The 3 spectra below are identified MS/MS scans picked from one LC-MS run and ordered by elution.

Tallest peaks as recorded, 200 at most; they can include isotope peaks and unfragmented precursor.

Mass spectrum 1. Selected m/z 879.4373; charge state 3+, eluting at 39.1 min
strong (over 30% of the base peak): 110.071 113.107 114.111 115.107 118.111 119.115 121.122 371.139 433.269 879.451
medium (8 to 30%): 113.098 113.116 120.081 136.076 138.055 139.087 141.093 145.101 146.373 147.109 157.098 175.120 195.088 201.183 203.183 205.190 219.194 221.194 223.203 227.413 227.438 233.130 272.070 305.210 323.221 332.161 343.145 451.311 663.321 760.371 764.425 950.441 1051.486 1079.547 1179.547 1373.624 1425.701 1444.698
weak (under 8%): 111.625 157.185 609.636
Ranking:
- [iTRAQ8plex]-QPYAVSELAGHQTSAESWGTGR	probable, 90%
Marked peaks: [(110.07, "imm H"), (113.11, "reporter ion"), (113.12, "reporter ion"), (114.11, "reporter ion"), (115.11, "reporter ion"), (118.11, "reporter ion"), (119.12, "reporter ion"), (121.12, "reporter ion"), (136.08, "imm Y"), (175.12, "y_1"), (195.09, "int(GH)"), (332.16, "y_6^2"), (433.27, "b_1"), (663.32, "y_6"), (764.43, "b_4"), (950.44, "y_9"), (1051.49, "y_10"), (1079.55, "b_7"), (1179.55, "y_11"), (1373.62, "y_13")]

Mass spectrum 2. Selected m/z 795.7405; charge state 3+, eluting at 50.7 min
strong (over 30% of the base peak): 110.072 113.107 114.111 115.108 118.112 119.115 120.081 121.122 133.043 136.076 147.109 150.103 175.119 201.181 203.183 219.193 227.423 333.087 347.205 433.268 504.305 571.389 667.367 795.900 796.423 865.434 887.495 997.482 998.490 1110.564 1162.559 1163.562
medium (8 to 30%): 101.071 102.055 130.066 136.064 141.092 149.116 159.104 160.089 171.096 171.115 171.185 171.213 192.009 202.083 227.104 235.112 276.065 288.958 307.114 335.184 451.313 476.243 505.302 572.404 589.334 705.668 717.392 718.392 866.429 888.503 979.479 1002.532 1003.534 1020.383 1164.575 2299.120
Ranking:
- [iTRAQ8plex]-QAYESNLIC[Carbamidomethyl]DGLQLEATR	secure, 99%
Marked peaks: [(101.07, "imm Q"), (102.06, "imm E"), (113.11, "reporter ion"), (114.11, "reporter ion"), (115.11, "reporter ion"), (118.11, "reporter ion"), (119.12, "reporter ion"), (121.12, "reporter ion"), (133.04, "imm C(cam)"), (136.08, "imm Y"), (175.12, "y_1"), (202.08, "int(SN)"), (276.07, "int(C[Carbamidomethyl]D)"), (333.09, "int(C[Carbamidomethyl]DG)"), (347.21, "y_3"), (433.27, "b_1"), (476.24, "y_4"), (504.31, "b_2"), (589.33, "y_5"), (667.37, "b_3"), (717.39, "y_6"), (718.39, "y_6 13C"), (865.43, "b_5-H2O"), (887.50, "y_8"), (888.50, "y_8 13C"), (979.48, "b_6-H2O"), (997.48, "b_6"), (998.49, "b_6 13C"), (1002.53, "y_9"), (1003.53, "y_9 13C"), (1110.56, "b_7"), (1162.56, "y_10"), (1163.56, "y_10 13C"), (1164.58, "y_10 13C2")]

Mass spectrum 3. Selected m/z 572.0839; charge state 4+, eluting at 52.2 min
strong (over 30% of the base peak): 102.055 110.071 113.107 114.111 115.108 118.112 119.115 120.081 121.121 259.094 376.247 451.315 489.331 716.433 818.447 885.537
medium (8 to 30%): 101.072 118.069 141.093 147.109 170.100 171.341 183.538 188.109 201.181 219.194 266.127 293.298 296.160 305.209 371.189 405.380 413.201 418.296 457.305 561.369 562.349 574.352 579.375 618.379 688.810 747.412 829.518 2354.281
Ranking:
- [iTRAQ8plex]-ALEEALLQHFIHQK[iTRAQ8plex]	secure, 99%
Marked peaks: [(101.07, "imm Q"), (102.06, "imm E"), (110.07, "imm H"), (113.11, "reporter ion"), (114.11, "reporter ion"), (115.11, "reporter ion"), (118.11, "reporter ion"), (119.12, "reporter ion"), (121.12, "reporter ion"), (305.21, "cleaved tag"), (376.25, "b_1"), (451.32, "y_1"), (489.33, "b_2"), (562.35, "y_2-NH3"), (579.38, "y_2"), (618.38, "b_3"), (716.43, "y_3"), (747.41, "b_4"), (818.45, "b_5"), (829.52, "y_4")]

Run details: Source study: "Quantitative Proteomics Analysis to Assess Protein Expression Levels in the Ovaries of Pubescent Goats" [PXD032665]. The sample is from Capra hircus. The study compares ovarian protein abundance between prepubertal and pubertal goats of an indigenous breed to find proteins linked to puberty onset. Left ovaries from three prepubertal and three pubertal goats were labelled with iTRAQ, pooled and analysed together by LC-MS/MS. The sample: strain: Anhui white goat; material: ovary; itraq mix: prepubertal and pubertal ovaries. Proteins were subjected to digestion with trypsin. Acquisition instrument: Q Exactive HF.